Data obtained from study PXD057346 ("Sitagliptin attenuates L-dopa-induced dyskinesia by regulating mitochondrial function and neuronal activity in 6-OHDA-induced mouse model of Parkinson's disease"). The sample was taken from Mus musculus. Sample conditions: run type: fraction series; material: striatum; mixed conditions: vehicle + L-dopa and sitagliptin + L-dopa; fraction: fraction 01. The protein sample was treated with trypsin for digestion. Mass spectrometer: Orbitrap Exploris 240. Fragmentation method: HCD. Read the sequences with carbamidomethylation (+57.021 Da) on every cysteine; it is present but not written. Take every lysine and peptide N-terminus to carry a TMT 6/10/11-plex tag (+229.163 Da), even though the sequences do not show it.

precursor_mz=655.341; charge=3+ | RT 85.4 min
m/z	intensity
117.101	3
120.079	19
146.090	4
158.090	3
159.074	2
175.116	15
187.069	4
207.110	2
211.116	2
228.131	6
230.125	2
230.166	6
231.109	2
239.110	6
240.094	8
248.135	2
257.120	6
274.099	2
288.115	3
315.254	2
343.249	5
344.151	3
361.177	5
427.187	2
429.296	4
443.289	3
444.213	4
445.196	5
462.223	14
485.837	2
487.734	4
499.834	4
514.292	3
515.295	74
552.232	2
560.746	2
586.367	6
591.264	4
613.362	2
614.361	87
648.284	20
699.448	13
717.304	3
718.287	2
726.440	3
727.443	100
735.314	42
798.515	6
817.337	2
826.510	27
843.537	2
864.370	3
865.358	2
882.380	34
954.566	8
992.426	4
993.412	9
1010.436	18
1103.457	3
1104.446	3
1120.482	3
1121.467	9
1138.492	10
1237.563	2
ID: IGDVLVQQFSGETGER
Estimated confidence: near certain
Mods: only the fixed ones
Elemental formula: C82[13C]4H139N22[15N]O29
Monoisotopic mass: 1963.0214 Da
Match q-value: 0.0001
Protein: Rho guanine nucleotide exchange factor 18 (Arhgef18, Q6P9R4)
Taxon: Mus musculus
Fragment assignments: b5 = 727.44, b4 = 614.36, b3 = 515.30, y7 = 735.31, y8 = 882.38, b6 = 826.51, y6 = 648.28, immonium F = 120.08, y9 = 1010.44, y1 = 175.12, y4 = 462.22, a5 = 699.45, y10 = 1138.49, y10-NH3 = 1121.47, y9-NH3 = 993.41, b7 = 954.57, tag ion = 230.17, a4 = 586.37, int. VQ = 228.13, int. QQ = 257.12, a6 = 798.52, y4-NH3 = 445.20, y3 = 361.18, b1 = 343.25, y9-H2O = 992.43, y5 = 591.26, int. GE = 187.07, y4-H2O = 444.21, y7-H2O = 717.30, y1-NH3 = 158.09, y3-NH3 = 344.15, y10-H2O = 1120.48, int. GET = 288.12, y8-H2O = 864.37, int. TG = 159.07, y10-H2O²⁺ = 560.75, y11 = 1237.56, int. SGE = 274.10, a1 = 315.25, y7-NH3 = 718.29, y8-NH3 = 865.36